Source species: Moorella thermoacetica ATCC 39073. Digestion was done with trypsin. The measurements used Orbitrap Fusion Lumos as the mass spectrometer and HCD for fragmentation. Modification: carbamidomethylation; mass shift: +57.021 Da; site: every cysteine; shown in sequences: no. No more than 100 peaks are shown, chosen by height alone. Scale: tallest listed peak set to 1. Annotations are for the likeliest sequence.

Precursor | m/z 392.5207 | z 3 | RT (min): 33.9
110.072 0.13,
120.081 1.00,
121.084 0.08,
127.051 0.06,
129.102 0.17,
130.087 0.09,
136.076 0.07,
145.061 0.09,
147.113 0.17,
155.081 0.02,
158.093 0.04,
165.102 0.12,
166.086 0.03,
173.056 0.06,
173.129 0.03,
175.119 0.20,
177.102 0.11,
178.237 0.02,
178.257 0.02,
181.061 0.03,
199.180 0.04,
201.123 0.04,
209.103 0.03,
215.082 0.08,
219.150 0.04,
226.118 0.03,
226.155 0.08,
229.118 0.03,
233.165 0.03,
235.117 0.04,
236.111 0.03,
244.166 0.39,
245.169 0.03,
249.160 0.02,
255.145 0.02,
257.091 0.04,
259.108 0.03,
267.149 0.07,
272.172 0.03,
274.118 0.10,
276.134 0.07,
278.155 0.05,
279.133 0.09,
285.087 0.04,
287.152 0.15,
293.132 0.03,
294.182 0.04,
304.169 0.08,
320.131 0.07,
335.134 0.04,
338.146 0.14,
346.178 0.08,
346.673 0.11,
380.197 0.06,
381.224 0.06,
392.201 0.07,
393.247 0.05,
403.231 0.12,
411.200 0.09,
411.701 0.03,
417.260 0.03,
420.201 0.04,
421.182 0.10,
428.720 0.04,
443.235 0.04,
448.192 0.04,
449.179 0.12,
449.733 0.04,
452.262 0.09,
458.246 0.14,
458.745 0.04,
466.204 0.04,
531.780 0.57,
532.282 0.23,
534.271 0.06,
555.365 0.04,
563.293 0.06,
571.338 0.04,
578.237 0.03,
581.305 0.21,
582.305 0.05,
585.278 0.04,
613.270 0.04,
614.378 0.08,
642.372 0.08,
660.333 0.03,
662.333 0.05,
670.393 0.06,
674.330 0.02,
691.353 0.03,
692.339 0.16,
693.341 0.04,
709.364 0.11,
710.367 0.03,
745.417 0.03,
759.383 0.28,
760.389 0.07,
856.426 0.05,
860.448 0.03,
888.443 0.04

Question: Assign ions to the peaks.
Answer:
* 147.11 = y1
* 244.17 = y2
* 381.22 = y3
* 452.26 = y4
* 581.31 = y5
* 709.36 = y6
* 856.43 = y7
* 428.72 = y7²⁺
* 173.06 = b2
* 129.10 = y1-H2O
* 130.09 = y1-NH3
* 226.16 = y2-H2O
* 563.29 = y5-H2O
* 691.35 = y6-H2O
* 692.34 = y6-NH3
* 346.18 = y6-H2O²⁺
* 346.67 = y6-NH3²⁺
* 449.18 = b4-H2O
* 145.06 = a2
* 338.15 = internal-EAH
* 466.20 = internal-QEAH
* 110.07 = Imm-H
* 120.08 = Imm-F
* 121.08 = Imm-F M+1
* 245.17 = y2 M+1
* 582.31 = y5 M+1
* 693.34 = y6-NH3 M+1
* 710.37 = y6 M+1

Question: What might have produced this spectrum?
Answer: DGFFQEAHPK (prob. 99%)
Apparently also in the isolation window: LFRPGAMVER/3 at m/z 392.55, with y1 175.12, y3 403.23, b3 417.26, y4 534.27, b5 571.34, b6 642.37, y6 662.33, y7 759.38